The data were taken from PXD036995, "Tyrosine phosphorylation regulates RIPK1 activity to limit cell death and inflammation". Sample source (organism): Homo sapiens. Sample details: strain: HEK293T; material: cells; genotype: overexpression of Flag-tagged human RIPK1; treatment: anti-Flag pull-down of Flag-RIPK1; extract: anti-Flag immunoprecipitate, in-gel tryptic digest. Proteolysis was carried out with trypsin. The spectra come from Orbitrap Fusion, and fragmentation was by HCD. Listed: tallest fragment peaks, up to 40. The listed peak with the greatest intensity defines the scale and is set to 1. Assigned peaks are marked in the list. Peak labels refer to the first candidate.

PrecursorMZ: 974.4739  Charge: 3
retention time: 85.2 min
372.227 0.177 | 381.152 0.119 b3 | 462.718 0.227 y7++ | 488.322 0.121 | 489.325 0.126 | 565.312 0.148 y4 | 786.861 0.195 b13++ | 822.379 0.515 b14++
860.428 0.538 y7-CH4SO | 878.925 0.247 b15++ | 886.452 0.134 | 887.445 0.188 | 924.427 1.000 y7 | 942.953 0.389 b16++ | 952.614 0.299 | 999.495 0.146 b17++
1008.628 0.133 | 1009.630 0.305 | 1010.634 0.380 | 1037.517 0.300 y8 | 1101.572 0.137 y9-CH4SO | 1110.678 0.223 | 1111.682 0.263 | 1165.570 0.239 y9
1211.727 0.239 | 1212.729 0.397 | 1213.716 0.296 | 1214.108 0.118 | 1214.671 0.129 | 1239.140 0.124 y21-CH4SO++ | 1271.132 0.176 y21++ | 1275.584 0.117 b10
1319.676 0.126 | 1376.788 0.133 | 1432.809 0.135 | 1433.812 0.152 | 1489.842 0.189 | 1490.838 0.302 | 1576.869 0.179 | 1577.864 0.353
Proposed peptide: DQHDTFFLRDPAEALQLPM[Oxidation]DYVQR [90%]
Molecular formula: C129H193N35O41S; Calculated monoisotopic mass: 2920.3814 Da; Explained intensity: 48%; Bonds covered: 8 of 23; Protein: Phenylalanine--tRNA ligase alpha subunit (FARSA, Q9Y285); Taxon: Homo sapiens; Precursor neutral mass: 2920.400 Da